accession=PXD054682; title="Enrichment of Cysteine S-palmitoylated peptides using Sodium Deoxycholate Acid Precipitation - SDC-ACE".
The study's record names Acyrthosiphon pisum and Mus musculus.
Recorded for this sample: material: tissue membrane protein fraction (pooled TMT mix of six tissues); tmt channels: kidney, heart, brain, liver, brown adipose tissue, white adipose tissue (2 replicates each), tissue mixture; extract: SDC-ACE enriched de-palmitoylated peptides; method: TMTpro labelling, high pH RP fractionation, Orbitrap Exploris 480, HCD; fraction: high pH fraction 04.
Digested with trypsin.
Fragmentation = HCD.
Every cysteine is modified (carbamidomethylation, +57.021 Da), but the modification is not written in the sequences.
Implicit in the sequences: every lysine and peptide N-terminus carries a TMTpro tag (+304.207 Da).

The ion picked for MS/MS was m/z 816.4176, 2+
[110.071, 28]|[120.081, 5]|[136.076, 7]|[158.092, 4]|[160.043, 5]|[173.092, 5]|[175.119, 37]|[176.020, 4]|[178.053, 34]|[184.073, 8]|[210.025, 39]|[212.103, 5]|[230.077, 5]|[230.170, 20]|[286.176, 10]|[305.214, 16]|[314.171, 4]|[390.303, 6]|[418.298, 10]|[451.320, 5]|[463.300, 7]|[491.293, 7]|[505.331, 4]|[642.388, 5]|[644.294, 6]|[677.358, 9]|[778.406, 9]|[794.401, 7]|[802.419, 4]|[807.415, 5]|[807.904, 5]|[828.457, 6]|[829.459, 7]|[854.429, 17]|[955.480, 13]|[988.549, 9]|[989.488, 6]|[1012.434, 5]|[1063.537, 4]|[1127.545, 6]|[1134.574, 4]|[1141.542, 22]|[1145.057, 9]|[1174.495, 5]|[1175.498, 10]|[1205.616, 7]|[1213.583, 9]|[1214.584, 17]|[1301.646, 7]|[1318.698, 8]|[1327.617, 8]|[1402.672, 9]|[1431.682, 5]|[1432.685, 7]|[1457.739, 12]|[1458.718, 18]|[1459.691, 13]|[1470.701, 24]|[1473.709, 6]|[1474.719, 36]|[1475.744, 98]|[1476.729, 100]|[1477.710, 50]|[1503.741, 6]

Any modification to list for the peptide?
No reportable modification.

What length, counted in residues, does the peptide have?
Number of residues: 11.

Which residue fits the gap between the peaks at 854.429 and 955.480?
Here the gap is 101.051, a match for threonine (T) with its residue mass of 101.048.

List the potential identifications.
WGETPLHTACR
Estimated probability: 0.99

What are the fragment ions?
m/z 110.07: imm H
m/z 158.09: y1-NH3
m/z 175.12: y1
m/z 305.21: whole tag
m/z 463.30: a1
m/z 491.29: b1
m/z 644.29: y5
m/z 677.36: b3
m/z 778.41: b4
m/z 807.42: precursor-H2O 2+
m/z 807.90: precursor-NH3 2+
m/z 854.43: y7
m/z 955.48: y8
m/z 988.55: b6
m/z 1141.54: y10

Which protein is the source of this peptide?
Rabankyrin-5 (Ankfy1, Q810B6, Mus musculus), residues 490 to 500.